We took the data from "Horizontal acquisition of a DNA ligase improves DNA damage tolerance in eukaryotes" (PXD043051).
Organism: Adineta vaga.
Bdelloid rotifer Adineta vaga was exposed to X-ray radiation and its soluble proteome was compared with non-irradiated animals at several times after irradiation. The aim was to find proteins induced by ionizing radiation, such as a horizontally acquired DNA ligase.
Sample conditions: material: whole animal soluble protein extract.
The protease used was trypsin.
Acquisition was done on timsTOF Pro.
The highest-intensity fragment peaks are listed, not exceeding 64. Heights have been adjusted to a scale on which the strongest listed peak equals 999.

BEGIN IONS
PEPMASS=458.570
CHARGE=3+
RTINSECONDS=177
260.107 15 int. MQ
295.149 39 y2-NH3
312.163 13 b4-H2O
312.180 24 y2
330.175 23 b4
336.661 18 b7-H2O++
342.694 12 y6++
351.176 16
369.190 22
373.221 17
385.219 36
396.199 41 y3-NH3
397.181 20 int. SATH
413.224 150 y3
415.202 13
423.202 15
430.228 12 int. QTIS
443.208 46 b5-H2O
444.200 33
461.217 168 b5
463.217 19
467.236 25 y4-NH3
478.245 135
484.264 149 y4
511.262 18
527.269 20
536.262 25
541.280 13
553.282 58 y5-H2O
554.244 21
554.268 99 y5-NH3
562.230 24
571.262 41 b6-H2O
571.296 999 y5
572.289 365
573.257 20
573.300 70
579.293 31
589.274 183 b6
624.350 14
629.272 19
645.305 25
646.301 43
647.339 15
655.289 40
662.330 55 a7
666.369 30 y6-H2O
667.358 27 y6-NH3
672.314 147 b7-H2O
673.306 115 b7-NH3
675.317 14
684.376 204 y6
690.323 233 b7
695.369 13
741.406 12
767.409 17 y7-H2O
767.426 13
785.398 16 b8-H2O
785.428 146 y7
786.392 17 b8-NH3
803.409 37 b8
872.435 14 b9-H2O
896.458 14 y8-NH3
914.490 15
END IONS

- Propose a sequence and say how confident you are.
  KGGSMQTISATHR
Certainty: 0.99

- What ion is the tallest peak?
  m/z 571.296, ion y5, the last 5 residues (SATHR), charge 1+.